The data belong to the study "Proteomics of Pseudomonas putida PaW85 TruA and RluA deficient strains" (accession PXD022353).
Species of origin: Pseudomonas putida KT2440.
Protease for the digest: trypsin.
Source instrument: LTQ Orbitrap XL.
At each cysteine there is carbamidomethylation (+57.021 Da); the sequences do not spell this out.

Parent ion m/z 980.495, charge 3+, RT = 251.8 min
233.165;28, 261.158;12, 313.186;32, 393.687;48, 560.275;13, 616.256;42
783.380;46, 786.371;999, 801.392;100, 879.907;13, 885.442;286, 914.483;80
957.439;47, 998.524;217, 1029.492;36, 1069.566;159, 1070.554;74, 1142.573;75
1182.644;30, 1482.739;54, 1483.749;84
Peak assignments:
- b(3), 313.186
- y(7)²⁺, 393.687
- y(5), 560.275
- b(8)-H2O, 783.380
- y(7), 786.371
- b(8), 801.392
- y(8), 885.442
- b(9), 914.483
- y(9), 998.524
- b(10), 1029.492
- y(10), 1069.566
- b(11), 1142.573
- y(11), 1182.644
- y(14), 1483.749
What it could be:
  ALQAGCTVIDLSGGLDDALALVPEANAER, 0.90
Modified residues: only the fixed ones | Theoretical neutral mass: 2938.4706 Da | Bonds covered: 12 of 28 | Neutral mass: 2938.463 Da | Order taken from the database: A1-Q3, A4-V8, S12-L15, D16-A18, P23-E24, A25-R29